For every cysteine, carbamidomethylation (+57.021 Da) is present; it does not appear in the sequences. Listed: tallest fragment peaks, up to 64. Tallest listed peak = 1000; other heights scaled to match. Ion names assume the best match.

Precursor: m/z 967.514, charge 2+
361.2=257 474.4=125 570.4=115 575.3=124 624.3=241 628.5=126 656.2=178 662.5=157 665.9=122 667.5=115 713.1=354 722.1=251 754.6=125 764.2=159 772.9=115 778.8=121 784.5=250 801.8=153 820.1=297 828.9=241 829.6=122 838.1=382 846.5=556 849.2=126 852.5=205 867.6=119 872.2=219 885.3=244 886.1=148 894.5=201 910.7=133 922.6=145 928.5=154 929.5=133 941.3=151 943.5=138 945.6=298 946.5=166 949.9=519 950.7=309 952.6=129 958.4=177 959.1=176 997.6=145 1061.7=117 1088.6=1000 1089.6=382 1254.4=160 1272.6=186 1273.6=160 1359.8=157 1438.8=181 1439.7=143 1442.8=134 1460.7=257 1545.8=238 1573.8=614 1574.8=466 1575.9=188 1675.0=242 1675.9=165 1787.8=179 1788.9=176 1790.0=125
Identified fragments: 361.2 y3, 474.4 y4, 575.3 y5, 662.5 y6, 846.5 y8, 1438.8 y14, 624.3 b6, 784.5 b7, 928.5 b9, 1088.6 b10, 1272.6 b12, 1359.8 b13, 1460.7 b14, 1573.8 b15, 1675.0 b16, 838.1 b16(2+), 1787.8 b17, 894.5 b17(2+), 1442.8 b14-H2O, 1545.8 a15, 958.4 prec-H2O(2+), 1089.6 b10 iso1, 1273.6 b12 iso1, 1439.7 y14 iso1, 1574.8 b15 iso1, 1675.9 b16 iso1, 1788.9 b17 iso1
Best candidate: LRLLGACGSCPSSTITLK
How sure: near certain
PTMs: only the fixed ones | Theoretical neutral mass: 1933.0125 Da | Intensity explained: 52% | Neutral mass: 1933.013 Da

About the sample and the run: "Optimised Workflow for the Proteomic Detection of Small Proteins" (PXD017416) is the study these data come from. Source organism: Bacillus subtilis subsp. subtilis str. 168. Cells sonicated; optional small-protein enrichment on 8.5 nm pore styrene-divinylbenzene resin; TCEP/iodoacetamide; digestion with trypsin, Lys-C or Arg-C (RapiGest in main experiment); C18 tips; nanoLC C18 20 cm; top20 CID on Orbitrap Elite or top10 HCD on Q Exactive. Conditions of this sample: strain: 168 trp+; material: cells (intracellular proteins); extract: Lys-C digest; method: LTQ Orbitrap Elite, CID. The digesting enzyme was trypsin. Fragmentation by CID. Low-resolution MS/MS; allow 0.5 m/z on fragment masses.